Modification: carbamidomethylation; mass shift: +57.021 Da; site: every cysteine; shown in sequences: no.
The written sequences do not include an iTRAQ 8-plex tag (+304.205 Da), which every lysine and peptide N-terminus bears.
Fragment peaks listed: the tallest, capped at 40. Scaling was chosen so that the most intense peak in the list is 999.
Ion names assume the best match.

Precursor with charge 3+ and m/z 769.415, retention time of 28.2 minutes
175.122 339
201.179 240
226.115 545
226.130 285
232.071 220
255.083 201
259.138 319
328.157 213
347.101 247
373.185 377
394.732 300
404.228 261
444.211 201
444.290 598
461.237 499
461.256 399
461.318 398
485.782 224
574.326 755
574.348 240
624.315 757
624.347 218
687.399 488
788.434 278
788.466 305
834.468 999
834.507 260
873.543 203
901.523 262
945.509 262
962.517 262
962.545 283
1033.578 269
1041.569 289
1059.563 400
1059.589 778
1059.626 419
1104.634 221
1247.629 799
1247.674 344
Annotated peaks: 175.122 = y1 | 404.228 = y4 | 461.237 = y5 | 574.326 = y6 | 834.468 = y8 | 962.545 = y9 | 1059.589 = y10 | 461.318 = b1 | 788.466 = b4 | 394.732 = b4 2+ | 901.523 = b5 | 1247.629 = b8 | 624.315 = b8 2+ | 259.138 = y2-NH3 | 945.509 = y9-NH3 | 1041.569 = y10-H2O | 873.543 = a5 | 226.115 = PQ internal | 347.101 = CAD internal | 373.185 = PQF internal
Peptide call: RPTEICADPQFIIGGATR
Probability correct: 99%
Elemental formula: C93[13C]7H164N29[15N]O30S; Backbone bonds with an ion: 10 of 17; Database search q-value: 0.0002; Measured neutral mass: 2305.223 Da; Order not shown by the fragments: P2-E4, C6-D8, F11-I12, G15-T17

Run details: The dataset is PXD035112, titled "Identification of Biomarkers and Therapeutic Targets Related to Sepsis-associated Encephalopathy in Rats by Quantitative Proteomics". Taxon: Rattus norvegicus. The sample: strain: Sprague-Dawley; material: whole brain tissue; time: 24 h after surgery; mixed groups: cecal ligation and puncture sepsis and sham surgery. Proteins were subjected to digestion with trypsin. MS/MS acquired on TripleTOF 5600.